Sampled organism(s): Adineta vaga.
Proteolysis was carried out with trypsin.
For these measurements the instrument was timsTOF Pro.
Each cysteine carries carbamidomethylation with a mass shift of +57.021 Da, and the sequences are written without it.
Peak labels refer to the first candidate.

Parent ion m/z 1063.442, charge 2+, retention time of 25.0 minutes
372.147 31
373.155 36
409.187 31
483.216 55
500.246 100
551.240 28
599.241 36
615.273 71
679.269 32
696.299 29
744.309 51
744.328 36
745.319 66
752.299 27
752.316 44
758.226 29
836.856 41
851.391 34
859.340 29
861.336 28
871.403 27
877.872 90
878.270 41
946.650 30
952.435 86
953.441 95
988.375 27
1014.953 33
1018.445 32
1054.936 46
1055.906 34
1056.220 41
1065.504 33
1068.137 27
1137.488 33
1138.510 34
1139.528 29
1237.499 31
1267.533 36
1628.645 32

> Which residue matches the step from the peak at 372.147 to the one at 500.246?
The gap amounts to 128.099; the matching residue is lysine (K) at residue mass 128.095.

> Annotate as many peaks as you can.
500.246 b5+ | 953.441 y8+ iso1 | 877.872 y15++ | 952.435 y8+ | 615.273 b6+ | 483.216 b5-NH3+ | 744.309 b7+ | 1054.936 parent-NH3++ | 752.316 y6+ | 1267.533 y11+ | 851.391 y7+ | 1138.510 y10+ | 679.269 b13-NH3++ | 372.147 b4+ | 859.340 b8+ | 988.375 b9+

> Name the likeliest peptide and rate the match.
#1 AGNEKDEDEADTVGCCSLR (99%)

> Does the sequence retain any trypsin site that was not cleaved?
The number of missed sites is 1: after K5.

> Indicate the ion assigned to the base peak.
Peak at m/z 500.246, assigned b5+: the first 5 residues (AGNEK), charge 1+.

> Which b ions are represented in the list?
b4, b5, b6, b7, b8 and b9.

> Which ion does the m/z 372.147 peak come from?
The ion at m/z 372.147 is b4+, corresponding to the first 4 residues (AGNE), charge 1+.